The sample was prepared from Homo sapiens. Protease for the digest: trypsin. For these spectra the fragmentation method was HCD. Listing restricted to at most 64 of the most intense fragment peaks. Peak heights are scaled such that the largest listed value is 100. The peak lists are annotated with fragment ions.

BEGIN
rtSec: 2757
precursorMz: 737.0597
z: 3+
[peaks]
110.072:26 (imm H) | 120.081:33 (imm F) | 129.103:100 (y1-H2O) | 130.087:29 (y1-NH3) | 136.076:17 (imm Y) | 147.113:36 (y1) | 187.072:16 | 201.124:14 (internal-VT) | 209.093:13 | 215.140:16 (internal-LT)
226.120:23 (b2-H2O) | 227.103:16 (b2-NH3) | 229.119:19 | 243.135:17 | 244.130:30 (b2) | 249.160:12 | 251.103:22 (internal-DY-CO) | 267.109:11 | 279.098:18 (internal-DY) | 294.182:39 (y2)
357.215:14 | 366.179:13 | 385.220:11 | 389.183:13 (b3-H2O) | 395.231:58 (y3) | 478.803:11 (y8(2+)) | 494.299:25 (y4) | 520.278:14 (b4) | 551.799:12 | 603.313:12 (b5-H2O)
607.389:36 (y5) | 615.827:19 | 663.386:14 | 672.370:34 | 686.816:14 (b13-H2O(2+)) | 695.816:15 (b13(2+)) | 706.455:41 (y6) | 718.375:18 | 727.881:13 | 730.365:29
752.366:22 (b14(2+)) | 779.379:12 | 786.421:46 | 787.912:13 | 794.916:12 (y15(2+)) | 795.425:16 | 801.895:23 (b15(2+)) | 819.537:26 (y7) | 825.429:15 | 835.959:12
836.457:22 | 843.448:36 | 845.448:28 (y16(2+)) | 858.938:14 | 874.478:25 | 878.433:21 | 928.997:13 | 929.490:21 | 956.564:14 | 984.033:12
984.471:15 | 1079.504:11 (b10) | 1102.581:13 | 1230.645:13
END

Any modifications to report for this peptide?
No reportable modification.

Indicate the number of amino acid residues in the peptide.
20 residues.

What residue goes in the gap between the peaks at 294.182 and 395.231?
Between the peaks lies a gap of 101.049, matching threonine (T), for which the residue mass is 101.048.

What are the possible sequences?
1) KDYLTGTGQDSSHLVLVTFK [99%]

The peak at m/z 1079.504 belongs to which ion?
The ion b10 gives the peak at m/z 1079.504; it corresponds to the first 10 residues (KDYLTGTGQD), charge 1+.

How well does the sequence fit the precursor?
Taking 737.0548 as the calculated m/z, the error equals +6.6 ppm.